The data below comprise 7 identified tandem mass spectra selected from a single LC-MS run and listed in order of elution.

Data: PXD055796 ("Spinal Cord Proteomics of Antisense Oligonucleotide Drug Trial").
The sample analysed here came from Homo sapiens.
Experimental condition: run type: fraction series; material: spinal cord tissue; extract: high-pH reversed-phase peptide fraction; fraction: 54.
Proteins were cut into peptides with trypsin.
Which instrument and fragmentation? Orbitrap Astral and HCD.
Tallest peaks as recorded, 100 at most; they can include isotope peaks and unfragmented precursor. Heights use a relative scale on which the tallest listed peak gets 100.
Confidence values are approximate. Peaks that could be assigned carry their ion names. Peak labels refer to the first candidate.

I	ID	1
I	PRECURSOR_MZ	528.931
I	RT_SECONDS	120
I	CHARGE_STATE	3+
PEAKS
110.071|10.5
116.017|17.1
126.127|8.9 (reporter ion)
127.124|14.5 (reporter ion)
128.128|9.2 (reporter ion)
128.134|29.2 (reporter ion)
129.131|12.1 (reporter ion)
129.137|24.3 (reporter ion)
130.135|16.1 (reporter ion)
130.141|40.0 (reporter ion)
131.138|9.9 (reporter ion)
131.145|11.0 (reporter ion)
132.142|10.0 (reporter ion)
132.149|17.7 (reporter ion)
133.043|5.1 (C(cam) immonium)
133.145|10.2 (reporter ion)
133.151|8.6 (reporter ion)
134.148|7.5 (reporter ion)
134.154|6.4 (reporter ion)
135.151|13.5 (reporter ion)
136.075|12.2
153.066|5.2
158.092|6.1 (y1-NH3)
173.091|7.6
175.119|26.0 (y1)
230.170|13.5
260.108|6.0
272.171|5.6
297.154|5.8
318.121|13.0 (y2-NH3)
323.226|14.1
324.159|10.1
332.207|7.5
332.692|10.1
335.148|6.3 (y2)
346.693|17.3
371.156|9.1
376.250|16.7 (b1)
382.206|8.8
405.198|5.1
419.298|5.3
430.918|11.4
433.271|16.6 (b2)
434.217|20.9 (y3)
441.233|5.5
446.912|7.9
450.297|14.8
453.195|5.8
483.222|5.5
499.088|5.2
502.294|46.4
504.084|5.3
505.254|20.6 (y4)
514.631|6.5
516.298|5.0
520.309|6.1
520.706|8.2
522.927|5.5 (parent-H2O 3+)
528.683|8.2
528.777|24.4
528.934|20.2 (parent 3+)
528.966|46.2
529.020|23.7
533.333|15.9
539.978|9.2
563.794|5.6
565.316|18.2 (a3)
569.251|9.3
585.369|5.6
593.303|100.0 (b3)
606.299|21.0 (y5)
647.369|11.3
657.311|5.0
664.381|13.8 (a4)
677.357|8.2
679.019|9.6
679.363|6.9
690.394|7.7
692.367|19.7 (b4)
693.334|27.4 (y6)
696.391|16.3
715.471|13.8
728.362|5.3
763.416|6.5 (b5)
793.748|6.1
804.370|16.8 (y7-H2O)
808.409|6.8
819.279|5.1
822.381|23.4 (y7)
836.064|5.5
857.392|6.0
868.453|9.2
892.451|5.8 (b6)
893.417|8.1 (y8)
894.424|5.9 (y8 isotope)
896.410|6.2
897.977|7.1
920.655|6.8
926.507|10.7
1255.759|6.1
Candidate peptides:
1. (tmtpro)-AGC(cam)VAESTAVC(cam)R (confidence 99%)

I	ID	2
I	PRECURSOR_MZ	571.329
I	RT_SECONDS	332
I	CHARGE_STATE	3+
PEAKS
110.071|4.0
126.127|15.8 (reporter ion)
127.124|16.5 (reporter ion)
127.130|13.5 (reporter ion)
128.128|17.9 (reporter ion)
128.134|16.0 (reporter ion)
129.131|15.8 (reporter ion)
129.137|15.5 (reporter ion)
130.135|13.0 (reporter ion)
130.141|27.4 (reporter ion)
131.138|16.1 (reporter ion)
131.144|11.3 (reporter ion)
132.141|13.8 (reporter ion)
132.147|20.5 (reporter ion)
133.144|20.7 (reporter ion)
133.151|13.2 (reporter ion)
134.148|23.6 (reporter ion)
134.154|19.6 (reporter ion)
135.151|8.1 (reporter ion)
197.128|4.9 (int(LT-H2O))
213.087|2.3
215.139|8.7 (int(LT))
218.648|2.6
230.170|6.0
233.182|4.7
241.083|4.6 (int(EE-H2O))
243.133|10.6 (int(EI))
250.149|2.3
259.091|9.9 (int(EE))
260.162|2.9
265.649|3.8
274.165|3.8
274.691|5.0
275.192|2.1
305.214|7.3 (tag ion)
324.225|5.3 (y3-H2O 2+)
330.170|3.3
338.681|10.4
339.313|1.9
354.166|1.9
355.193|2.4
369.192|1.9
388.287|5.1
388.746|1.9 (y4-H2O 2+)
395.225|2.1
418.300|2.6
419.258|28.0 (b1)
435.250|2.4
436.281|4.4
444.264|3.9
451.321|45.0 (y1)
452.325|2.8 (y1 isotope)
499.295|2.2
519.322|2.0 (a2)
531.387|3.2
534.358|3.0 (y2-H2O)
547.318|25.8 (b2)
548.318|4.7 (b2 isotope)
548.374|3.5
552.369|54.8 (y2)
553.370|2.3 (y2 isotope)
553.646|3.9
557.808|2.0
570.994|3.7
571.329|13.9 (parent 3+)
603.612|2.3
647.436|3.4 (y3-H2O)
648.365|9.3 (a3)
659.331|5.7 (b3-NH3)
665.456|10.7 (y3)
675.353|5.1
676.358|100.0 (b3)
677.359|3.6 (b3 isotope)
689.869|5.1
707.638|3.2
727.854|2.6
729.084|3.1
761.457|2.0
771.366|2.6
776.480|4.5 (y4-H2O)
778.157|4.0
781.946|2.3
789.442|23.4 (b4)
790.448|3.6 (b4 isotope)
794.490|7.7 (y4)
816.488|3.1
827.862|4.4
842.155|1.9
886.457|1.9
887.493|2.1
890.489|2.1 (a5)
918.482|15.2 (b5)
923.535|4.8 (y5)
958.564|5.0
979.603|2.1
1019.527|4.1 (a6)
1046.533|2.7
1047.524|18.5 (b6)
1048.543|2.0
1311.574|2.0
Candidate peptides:
1. (tmtpro)-NQEIEELTK(tmtpro) (confidence 99%)

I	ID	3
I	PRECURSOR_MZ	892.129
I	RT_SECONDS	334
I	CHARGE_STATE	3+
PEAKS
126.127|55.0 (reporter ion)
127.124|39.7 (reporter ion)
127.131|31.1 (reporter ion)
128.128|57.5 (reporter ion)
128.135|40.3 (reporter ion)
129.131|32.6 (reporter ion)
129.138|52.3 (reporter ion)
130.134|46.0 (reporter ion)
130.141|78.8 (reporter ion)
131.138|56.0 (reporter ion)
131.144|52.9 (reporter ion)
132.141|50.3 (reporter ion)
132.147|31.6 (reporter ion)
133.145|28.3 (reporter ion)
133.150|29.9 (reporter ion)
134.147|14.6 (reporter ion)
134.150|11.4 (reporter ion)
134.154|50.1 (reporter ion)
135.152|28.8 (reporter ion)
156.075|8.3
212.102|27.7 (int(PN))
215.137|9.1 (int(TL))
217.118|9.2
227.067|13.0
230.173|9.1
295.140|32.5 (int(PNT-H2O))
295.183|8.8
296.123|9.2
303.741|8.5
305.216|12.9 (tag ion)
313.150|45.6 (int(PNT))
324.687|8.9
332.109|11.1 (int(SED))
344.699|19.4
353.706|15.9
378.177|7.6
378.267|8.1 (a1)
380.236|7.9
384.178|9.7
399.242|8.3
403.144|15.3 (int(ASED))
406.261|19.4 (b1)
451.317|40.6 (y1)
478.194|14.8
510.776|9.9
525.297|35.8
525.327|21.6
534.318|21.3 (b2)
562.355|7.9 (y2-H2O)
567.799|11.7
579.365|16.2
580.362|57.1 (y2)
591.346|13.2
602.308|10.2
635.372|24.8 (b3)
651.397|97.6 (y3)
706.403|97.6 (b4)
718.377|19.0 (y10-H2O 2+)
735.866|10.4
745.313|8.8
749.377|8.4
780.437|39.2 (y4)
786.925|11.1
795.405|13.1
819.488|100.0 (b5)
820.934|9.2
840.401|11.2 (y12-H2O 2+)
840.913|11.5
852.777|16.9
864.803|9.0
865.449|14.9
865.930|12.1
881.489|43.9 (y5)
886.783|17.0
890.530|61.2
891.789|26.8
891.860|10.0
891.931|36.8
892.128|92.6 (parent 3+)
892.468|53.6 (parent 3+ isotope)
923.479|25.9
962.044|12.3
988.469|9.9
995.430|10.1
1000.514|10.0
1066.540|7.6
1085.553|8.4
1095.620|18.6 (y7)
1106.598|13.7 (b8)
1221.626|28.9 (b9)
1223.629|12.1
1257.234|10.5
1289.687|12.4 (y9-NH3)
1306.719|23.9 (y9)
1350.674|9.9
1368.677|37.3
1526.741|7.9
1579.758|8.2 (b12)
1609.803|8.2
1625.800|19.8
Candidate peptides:
1. (tmtpro)-TQTAIASEDM(ox)PNTLTEAEK(tmtpro) (confidence 99%)

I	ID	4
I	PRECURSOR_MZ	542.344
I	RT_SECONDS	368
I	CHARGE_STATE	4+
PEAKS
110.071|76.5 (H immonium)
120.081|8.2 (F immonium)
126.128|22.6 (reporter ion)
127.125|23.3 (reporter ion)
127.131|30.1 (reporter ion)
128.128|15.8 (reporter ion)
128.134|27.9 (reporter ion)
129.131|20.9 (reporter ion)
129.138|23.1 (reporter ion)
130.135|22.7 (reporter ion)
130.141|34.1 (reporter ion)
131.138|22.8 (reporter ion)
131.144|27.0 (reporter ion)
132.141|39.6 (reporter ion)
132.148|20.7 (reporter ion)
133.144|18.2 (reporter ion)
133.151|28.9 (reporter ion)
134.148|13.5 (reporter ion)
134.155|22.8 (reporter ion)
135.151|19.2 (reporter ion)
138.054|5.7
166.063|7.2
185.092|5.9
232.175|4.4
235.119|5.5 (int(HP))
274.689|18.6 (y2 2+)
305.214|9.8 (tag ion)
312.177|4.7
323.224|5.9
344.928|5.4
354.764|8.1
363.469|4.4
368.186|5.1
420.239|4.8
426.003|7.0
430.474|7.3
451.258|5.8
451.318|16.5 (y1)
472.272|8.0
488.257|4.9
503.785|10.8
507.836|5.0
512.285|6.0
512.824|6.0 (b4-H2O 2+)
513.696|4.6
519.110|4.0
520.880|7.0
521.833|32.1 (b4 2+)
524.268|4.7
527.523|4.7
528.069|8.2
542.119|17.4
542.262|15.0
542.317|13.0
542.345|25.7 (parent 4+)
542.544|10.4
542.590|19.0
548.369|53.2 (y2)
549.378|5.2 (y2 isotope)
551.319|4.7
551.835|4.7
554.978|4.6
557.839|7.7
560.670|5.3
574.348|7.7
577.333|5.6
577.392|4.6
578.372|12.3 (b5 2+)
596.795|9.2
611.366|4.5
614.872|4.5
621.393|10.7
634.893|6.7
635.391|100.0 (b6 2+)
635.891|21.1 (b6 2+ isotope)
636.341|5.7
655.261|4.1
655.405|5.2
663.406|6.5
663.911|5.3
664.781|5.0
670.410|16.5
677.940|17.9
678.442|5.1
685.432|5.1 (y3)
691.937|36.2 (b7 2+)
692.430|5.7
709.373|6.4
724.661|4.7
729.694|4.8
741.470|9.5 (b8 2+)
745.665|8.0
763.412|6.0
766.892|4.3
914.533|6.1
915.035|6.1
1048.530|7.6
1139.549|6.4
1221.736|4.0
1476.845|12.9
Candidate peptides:
1. (tmtpro)-K(tmtpro)FGTINIVHPK(tmtpro) (confidence 99%)

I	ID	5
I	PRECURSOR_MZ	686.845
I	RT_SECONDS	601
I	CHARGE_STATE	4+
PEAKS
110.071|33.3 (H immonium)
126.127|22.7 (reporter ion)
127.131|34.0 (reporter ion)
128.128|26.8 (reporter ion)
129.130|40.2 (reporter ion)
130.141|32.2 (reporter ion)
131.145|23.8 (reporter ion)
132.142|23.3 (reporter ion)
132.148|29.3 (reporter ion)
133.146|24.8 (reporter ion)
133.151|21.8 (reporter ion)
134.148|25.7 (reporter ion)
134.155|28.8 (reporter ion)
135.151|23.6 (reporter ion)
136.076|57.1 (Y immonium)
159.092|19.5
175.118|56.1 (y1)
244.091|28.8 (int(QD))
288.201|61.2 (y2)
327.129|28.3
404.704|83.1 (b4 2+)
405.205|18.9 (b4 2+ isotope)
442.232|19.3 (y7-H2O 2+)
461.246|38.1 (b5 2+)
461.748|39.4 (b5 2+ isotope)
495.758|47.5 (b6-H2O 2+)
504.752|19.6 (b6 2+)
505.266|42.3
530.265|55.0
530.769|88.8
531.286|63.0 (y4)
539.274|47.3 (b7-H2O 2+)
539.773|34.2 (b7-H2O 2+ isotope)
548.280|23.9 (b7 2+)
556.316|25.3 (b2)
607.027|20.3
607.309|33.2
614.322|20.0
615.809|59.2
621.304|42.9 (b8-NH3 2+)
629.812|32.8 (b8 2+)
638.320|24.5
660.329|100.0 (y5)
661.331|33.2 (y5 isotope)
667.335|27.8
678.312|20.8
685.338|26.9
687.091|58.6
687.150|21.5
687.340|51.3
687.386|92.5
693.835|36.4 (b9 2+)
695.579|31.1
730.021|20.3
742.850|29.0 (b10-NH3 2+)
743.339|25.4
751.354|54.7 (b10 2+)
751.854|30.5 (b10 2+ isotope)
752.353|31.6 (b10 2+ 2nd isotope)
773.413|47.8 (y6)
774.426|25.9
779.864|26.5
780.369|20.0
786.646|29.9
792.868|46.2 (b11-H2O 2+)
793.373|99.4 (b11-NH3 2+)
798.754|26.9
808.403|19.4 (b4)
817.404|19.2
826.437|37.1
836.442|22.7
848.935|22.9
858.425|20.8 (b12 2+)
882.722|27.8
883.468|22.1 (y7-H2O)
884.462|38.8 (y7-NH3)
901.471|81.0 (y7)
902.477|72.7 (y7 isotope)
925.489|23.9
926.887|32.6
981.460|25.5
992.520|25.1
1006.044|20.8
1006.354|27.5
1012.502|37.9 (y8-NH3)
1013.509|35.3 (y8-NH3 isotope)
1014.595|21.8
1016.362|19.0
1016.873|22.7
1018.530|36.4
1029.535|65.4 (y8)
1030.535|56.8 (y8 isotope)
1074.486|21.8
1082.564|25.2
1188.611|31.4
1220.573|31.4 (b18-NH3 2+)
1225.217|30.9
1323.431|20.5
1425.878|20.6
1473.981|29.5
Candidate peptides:
1. (tmtpro)-HNHDLSSYQDTIQQLENELR (confidence 99%)

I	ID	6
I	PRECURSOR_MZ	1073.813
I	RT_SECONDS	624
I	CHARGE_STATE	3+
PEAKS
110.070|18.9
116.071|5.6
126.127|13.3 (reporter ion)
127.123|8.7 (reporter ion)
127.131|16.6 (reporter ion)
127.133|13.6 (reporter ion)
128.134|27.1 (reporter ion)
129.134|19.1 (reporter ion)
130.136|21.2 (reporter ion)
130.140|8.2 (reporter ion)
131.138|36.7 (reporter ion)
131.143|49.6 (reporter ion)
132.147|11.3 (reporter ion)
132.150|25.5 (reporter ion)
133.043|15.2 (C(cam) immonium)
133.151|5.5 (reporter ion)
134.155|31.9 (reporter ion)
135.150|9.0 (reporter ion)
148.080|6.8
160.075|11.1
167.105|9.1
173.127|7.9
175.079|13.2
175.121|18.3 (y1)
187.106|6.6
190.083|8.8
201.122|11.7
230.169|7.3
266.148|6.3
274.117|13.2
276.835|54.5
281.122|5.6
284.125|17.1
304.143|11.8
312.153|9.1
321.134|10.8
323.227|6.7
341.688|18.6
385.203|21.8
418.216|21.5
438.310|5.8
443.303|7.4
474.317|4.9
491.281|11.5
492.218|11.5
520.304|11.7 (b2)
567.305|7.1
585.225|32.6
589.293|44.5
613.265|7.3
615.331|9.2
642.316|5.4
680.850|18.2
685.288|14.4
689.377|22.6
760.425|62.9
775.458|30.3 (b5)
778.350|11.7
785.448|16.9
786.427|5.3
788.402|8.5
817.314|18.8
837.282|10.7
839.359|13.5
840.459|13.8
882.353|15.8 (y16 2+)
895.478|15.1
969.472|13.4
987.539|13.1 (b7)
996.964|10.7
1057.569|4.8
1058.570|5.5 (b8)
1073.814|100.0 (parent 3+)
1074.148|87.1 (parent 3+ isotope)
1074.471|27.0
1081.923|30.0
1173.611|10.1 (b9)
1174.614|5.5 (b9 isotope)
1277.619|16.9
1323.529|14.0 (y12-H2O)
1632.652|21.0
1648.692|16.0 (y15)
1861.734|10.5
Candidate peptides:
1. (tmtpro)-QSAALDPADWPDGSYPTFDGSSNC(cam)NSR (confidence 90%)

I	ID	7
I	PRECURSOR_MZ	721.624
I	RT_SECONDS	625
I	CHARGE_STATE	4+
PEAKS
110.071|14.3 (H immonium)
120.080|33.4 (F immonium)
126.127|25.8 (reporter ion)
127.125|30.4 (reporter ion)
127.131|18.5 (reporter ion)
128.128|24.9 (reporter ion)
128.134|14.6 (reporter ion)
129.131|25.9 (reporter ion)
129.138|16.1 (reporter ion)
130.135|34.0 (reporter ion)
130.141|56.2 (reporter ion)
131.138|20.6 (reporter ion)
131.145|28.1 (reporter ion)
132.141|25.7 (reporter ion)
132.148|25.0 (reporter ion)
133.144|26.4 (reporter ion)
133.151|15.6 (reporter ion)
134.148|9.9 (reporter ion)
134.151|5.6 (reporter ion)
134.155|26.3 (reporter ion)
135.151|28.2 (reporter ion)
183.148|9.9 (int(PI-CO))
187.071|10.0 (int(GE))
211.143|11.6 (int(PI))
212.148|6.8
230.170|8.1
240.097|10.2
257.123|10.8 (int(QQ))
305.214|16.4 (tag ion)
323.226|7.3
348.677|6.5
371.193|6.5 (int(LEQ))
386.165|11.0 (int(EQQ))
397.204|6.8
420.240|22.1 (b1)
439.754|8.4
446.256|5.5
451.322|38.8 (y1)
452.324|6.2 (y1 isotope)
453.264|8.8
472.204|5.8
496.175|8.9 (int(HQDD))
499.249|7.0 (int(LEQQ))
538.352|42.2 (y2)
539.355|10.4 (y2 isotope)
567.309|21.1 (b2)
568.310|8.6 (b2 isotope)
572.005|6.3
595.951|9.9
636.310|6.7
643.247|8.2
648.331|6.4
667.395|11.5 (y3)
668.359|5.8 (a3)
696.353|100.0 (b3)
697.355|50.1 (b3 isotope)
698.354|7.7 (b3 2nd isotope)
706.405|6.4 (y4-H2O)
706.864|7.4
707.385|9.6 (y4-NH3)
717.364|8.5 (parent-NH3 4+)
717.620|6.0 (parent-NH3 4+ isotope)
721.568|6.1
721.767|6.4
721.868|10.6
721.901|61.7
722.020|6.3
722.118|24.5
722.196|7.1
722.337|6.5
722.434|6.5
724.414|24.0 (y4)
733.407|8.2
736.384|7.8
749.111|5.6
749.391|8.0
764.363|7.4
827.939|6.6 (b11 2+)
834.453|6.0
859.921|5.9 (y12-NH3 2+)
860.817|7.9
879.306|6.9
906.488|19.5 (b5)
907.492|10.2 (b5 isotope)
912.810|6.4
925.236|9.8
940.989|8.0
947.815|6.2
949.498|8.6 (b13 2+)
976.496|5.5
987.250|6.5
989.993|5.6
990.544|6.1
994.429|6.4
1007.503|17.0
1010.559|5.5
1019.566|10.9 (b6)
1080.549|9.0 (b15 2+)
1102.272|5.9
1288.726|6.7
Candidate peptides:
1. (tmtpro)-DFEPILEQQIHQDDFGESK(tmtpro) (confidence 99%)